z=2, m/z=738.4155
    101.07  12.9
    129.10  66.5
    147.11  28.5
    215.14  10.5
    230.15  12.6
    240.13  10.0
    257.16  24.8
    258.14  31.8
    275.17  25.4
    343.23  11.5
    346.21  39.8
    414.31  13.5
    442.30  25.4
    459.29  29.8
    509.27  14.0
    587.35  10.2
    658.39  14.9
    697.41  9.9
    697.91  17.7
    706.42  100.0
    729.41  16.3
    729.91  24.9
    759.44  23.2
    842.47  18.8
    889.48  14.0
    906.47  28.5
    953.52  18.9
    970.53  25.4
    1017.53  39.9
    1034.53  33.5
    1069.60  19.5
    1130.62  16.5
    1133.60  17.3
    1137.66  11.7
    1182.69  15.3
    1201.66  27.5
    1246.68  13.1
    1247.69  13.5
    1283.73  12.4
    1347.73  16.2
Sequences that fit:
1) KTLVQM(ox)TAQLAQK 99%
Modified residues: oxidation on M6 | Formula: C63H114N18O20S | Calculated monoisotopic mass: 1474.8177 Da | Precursor error: -0.9 ppm | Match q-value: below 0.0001 | Measured neutral mass: 1474.816 Da
Fragment ions:
p-64^2+	706.42
y1-18	129.10
y3	346.21
y9	1034.53
y2-17	258.14
y4	459.29
y1	147.11
y8	906.47
b11	1201.66
y9-64	970.53
y2	275.17
b4	442.30
p-17^2+	729.91
y2-18	257.16
y7	759.44
y10-64	1069.60
y8-64	842.47
y10	1133.60
b10	1130.62
p-18^2+	729.41
y12	1347.73
y11-64	1182.69
y6	658.39
b9^2+	509.27
b8	889.48
y11 13C	1247.69
a4	414.31
y11	1246.68
imm. Q	101.07
b2	230.15
y12-64	1283.73
b11-64	1137.66
b3	343.23
internal-TL	215.14
y5	587.35

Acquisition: The sample was prepared from Prevotella intermedia ATCC 25611 = DSM 20706. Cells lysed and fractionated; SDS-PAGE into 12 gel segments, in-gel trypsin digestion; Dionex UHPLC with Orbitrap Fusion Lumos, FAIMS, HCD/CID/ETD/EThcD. Recorded for this sample: strain: ATCC 25611. Cleaved with trypsin. Instrument for these spectra: Orbitrap Fusion Lumos.